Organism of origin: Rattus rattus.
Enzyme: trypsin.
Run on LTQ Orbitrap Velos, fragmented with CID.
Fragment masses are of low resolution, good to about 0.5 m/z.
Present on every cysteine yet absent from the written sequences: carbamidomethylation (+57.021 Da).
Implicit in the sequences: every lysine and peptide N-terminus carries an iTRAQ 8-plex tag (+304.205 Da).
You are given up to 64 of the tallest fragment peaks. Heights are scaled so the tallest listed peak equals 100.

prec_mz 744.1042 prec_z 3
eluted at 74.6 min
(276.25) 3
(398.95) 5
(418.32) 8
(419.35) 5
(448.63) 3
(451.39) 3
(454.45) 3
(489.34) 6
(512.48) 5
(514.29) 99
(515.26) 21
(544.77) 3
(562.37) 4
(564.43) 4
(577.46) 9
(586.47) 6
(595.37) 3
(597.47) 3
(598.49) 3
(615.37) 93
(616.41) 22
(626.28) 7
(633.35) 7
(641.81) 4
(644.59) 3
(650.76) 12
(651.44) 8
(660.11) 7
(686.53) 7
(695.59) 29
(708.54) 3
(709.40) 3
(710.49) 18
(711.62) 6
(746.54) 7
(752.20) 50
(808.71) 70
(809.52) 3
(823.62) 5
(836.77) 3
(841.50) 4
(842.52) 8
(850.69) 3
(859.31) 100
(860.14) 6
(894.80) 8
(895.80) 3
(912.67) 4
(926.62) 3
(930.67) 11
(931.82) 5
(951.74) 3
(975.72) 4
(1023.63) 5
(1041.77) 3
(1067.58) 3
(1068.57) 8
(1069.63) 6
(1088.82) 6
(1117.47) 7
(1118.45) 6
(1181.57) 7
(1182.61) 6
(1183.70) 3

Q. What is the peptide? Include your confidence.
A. SVAALLAGTTEAILTPLER
Conf.: 99%

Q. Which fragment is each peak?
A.
859.31 → b15++
514.29 → y4
615.37 → y5
808.71 → b14++
752.20 → b13++
695.59 → b12++
616.41 → y5 13C
515.26 → y4 13C
710.49 → y6-H2O
650.76 → y12++ or b11-H2O++
930.67 → b7
633.35 → b4
746.54 → b5
1088.82 → b9
711.62 → y6-H2O 13C
931.82 → b7 13C
562.37 → b3
595.37 → b10++

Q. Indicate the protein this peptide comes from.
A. Mitochondrial nicotinamide adenine dinucleotide transporter SLC25A51 (Slc25a51, Q52KK3, Rattus norvegicus), residues 123 to 141 (other genes whose proteins hold it: 1).

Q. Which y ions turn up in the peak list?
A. y4 and y5.

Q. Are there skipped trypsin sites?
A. None were missed.

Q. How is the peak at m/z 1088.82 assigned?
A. What appears at m/z 1088.82 is b9, namely the first 9 residues (SVAALLAGT), charge 1+.